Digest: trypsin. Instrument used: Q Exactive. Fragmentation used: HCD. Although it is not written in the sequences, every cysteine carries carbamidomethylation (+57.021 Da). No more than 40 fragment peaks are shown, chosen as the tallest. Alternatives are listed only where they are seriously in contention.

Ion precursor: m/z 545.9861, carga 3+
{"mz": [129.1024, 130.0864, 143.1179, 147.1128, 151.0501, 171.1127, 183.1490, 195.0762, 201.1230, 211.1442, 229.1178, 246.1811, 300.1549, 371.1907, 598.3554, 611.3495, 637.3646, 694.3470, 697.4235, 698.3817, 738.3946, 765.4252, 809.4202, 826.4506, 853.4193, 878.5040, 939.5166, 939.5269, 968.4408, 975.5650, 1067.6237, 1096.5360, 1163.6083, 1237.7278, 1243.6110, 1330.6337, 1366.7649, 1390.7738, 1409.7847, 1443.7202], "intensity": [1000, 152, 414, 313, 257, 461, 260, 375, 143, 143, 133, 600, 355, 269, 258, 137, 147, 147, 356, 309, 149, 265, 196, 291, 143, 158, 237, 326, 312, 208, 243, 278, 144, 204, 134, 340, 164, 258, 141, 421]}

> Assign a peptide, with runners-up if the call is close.
KVAVEAVIQSHLDVK
Estimated probability: 99%

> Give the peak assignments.
147.1128 y1, 246.1811 y2, 611.3495 y5, 698.3817 y6, 939.5269 y8, 598.3554 b6, 697.4235 b7, 1390.7738 b13, 129.1024 y1-H2O, 130.0864 y1-NH3, 809.4202 y7-NH3, 211.1442 b2-NH3, 300.1549 internal AVE, 371.1907 internal AVEA

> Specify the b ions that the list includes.
b6, b7 and b13.

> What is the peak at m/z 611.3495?
m/z 611.3495 is identified as y5, representing the last 5 residues (HLDVK), charge 1+.

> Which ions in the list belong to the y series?
y1, y2, y5, y6 and y8.

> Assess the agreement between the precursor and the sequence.
The error is +0.6 ppm, given a calculated m/z of 545.9858.